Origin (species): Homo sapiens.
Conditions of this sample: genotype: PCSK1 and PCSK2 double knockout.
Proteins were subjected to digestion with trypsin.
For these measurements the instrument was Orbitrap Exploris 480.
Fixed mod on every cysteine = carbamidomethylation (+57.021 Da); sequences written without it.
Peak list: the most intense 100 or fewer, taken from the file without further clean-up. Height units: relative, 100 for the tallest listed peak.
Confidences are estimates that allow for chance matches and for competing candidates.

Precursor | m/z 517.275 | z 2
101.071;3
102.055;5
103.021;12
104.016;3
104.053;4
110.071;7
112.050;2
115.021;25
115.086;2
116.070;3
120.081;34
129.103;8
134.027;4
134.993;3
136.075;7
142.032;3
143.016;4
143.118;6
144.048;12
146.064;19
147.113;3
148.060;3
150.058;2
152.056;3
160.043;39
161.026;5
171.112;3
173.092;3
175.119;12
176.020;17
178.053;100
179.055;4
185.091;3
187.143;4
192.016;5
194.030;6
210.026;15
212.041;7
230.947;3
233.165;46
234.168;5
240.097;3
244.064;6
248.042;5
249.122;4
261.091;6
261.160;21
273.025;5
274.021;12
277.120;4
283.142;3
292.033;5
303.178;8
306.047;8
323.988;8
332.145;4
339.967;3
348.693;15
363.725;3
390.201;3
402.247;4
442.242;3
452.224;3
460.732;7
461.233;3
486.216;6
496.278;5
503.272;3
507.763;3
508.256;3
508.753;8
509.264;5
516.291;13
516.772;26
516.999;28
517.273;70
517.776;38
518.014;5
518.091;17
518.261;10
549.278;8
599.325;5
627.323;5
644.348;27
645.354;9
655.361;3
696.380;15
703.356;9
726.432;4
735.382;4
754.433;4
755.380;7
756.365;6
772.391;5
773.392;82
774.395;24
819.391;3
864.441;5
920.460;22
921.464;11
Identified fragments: [(101.071, "imm Q"), (102.055, "imm E"), (120.081, "imm F"), (175.119, "y1"), (233.165, "a2"), (234.168, "a2 M+1"), (261.160, "b2"), (303.178, "y2"), (390.201, "b3"), (402.247, "y3"), (452.224, "y7-NH3++"), (460.732, "y7++"), (461.233, "y7++ M+1"), (517.273, "precursor++"), (517.776, "precursor++ M+1"), (627.323, "y5-NH3"), (644.348, "y5"), (645.354, "y5 M+1"), (755.380, "y6-H2O"), (756.365, "y6-NH3"), (773.392, "y6"), (774.395, "y6 M+1"), (920.460, "y7"), (921.464, "y7 M+1")]
Suggested sequence: LFEQNVQR (99%)
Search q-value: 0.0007